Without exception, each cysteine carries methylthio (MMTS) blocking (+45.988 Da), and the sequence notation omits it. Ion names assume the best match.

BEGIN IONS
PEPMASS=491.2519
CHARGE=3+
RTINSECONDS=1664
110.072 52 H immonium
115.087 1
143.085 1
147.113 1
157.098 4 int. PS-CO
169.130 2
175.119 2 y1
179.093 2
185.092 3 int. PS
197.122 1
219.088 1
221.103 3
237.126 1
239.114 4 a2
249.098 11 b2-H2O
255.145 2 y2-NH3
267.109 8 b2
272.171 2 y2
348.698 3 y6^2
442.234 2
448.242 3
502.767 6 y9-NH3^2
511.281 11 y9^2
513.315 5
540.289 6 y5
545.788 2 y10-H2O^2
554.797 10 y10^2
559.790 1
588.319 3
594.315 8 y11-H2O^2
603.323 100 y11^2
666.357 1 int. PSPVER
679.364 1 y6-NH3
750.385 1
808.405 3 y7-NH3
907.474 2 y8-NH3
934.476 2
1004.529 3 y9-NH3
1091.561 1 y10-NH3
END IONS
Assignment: (ac)-SHPSPVERPGNPR [high, 99%]
Mods: acetylation on the N-terminus
Molecular formula: C62H98N22O20
Theoretical neutral mass: 1470.7328 Da
Explained intensity: 89%
Bonds covered: 7 of 12
Residues the ladder does not order: S1-H2, P5-E7, P9-N11

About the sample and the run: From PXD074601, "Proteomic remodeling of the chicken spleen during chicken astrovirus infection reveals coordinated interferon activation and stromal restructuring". Biological source: Gallus gallus. The sample: strain: specific-pathogen-free White Leghorn; material: spleen; time: 4 days post-infection. enzyme=trypsin. The data come from Q Exactive.